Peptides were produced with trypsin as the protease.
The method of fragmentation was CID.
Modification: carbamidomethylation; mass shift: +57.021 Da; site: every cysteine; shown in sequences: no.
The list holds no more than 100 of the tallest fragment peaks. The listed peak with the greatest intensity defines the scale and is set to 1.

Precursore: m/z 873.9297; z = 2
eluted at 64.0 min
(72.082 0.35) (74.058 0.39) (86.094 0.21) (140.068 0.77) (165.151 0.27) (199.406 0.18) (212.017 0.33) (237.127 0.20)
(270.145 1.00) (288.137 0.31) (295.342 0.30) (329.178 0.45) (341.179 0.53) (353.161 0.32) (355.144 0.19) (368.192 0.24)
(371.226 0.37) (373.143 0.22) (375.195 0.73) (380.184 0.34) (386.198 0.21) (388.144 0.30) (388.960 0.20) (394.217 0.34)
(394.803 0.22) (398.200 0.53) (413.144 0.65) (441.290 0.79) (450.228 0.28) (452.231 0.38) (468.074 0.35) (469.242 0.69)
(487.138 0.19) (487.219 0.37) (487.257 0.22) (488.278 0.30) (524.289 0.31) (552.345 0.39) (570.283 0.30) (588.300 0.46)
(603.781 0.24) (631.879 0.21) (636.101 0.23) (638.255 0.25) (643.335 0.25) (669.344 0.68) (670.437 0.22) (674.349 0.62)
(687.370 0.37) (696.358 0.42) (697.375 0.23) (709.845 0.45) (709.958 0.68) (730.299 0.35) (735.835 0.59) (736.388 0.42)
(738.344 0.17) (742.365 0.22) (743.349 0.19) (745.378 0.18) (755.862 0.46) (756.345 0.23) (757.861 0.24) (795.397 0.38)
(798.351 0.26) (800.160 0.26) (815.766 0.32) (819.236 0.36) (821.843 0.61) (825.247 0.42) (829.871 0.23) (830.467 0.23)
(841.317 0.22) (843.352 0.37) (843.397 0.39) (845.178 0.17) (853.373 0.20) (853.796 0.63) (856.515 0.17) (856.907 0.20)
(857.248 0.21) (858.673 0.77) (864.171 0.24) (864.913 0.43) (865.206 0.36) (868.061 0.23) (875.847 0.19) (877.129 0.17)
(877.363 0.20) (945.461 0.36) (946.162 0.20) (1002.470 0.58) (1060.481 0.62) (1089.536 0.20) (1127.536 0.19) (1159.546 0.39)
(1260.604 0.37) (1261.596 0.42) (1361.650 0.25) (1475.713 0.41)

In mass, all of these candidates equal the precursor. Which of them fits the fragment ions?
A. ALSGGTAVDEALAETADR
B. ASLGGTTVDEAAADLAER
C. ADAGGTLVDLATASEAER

B, which is ASLGGTTVDEAAADLAER. A count of matched b and y ions gives 8 for A, 18 for B and 2 for C.

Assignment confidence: almost certain, 99%
Marked peaks: Imm-V at 72.082; Imm-L/I at 86.094; b4 at 329.178; b5-H2O at 368.192; y3 at 375.195; b5 at 386.198; b6-H2O at 469.242; b6 at 487.257; y4 at 488.278; b7-H2O at 570.283; b7 at 588.300; b8-H2O at 669.344; y6 at 674.349; b8 at 687.370; y14 2+ at 709.845; y15 2+ at 738.344; y7 at 745.378; prec-H2O 2+ at 864.913; y9 at 945.461; b11 at 1002.470; y10 at 1060.481; y11 at 1159.546; y12 at 1260.604; y13 at 1361.650; y15 at 1475.713